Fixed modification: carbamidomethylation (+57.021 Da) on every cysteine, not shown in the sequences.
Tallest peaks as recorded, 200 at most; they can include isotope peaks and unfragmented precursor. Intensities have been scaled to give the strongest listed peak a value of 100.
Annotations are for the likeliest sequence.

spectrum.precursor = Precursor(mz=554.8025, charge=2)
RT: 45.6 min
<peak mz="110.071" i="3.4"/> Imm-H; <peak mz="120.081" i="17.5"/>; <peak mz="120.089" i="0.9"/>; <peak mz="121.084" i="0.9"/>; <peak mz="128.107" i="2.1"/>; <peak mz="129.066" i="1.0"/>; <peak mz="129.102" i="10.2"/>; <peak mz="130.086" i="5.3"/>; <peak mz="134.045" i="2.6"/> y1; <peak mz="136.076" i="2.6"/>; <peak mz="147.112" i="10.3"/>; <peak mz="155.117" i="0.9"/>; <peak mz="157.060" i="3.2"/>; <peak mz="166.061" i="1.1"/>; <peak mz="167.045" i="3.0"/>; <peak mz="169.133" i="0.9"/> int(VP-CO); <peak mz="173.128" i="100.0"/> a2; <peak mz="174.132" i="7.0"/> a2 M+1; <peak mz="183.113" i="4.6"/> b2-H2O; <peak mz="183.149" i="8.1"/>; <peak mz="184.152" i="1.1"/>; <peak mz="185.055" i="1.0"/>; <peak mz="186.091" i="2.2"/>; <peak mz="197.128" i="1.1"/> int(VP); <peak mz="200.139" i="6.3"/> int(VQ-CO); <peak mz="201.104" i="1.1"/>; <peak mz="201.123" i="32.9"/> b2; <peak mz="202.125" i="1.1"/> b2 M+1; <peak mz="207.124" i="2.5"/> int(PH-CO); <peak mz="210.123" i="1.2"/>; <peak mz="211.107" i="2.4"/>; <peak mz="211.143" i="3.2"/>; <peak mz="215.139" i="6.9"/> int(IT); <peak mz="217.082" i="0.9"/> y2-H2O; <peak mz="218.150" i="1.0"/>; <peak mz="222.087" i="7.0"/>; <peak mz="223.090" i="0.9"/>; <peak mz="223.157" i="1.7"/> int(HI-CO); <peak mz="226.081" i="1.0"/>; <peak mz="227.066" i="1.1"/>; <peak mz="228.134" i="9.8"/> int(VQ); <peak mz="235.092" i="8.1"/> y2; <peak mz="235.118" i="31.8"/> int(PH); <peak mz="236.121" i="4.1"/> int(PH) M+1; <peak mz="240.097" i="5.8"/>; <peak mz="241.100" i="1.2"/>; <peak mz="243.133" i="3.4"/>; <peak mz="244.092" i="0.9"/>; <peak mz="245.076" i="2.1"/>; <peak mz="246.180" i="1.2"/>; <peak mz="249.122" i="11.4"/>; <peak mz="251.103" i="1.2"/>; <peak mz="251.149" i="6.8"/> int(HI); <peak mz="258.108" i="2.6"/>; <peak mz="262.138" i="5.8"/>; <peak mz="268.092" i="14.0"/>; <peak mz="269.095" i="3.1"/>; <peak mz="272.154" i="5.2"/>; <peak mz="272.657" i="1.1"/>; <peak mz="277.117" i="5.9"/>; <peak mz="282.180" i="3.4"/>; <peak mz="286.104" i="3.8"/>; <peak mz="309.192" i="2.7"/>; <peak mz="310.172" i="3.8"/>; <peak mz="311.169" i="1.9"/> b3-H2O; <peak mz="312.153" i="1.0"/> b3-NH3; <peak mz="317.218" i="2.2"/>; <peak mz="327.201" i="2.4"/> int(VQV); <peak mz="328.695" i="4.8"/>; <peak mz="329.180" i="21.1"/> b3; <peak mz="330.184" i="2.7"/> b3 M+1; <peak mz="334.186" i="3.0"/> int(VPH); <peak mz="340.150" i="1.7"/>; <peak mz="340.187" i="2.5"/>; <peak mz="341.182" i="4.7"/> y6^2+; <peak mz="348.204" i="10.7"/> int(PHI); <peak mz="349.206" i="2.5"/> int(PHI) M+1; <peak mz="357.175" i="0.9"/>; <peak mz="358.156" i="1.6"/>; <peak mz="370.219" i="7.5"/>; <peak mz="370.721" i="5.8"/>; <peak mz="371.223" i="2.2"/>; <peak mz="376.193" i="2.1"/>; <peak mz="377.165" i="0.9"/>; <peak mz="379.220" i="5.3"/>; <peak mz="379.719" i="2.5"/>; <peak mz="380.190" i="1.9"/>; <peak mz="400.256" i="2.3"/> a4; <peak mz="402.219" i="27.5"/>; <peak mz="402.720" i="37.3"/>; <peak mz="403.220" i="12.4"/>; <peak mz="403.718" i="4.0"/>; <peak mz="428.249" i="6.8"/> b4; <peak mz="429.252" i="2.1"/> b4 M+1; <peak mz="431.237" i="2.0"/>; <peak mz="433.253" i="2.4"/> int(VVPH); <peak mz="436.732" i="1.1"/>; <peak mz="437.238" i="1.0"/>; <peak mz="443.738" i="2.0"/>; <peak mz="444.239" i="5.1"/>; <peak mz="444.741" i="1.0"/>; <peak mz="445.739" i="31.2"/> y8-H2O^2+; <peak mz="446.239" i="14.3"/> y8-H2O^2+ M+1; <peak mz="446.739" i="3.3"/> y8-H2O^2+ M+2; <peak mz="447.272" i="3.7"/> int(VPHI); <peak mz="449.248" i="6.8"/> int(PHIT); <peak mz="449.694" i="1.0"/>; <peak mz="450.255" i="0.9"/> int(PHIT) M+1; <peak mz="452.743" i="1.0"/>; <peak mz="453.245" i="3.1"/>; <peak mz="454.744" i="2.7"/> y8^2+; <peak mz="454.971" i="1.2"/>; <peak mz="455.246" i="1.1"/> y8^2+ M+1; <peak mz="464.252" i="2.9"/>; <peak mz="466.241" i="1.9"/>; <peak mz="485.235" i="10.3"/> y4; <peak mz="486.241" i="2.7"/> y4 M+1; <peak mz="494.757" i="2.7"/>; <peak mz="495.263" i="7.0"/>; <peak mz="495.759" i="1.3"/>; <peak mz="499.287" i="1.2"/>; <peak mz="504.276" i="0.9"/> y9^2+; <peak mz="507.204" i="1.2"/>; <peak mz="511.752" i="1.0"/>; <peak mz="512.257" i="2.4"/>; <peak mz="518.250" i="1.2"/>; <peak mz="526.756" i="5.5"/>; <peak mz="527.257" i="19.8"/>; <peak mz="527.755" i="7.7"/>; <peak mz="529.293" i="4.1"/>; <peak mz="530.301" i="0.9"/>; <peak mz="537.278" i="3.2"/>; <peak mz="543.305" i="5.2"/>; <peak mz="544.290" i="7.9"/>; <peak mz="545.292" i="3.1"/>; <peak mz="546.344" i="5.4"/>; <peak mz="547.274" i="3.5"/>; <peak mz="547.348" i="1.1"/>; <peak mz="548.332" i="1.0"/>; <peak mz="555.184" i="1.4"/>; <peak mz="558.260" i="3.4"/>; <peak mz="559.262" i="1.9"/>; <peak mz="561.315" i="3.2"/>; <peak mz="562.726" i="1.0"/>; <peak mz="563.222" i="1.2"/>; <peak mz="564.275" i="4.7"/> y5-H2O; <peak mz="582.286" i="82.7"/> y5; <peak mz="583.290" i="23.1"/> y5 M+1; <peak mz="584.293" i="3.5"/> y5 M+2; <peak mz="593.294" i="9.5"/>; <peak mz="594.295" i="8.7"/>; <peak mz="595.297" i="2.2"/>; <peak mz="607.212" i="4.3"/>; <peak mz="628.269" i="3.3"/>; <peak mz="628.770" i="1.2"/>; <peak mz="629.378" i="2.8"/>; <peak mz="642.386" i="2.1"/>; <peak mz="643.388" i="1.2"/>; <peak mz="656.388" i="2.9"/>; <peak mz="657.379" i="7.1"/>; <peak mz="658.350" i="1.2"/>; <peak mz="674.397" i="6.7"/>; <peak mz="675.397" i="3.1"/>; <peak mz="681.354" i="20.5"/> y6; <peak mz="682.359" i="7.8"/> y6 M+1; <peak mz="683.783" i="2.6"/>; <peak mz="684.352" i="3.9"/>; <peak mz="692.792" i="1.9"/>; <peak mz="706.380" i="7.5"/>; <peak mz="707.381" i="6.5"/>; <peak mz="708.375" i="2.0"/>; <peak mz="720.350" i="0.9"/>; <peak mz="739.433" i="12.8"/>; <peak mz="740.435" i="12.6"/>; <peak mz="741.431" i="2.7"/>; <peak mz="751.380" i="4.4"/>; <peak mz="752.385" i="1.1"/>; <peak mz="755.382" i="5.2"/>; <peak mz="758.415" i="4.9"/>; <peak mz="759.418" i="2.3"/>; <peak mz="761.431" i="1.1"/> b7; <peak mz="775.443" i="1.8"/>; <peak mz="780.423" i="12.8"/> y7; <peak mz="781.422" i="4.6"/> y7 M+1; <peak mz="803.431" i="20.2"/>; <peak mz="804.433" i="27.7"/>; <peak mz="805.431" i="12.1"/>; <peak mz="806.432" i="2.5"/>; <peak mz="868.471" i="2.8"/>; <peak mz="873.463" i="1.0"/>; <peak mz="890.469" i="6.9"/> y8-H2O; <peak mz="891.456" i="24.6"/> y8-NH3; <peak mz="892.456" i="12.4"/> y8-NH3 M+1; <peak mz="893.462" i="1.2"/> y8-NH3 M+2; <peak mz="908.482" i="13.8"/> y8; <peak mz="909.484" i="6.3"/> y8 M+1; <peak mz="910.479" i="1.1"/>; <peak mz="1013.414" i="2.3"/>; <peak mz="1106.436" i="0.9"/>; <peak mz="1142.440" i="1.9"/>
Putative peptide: TVQVVPHITD
Probability: 0.99
Other possibilities: none close
Theoretical neutral mass: 1107.5924 Da; Mass error: -1.8 ppm; Bond coverage: 9 of 9; Precursor neutral mass: 1107.590 Da

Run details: Origin (species): Homo sapiens. Precursors were fragmented using HCD.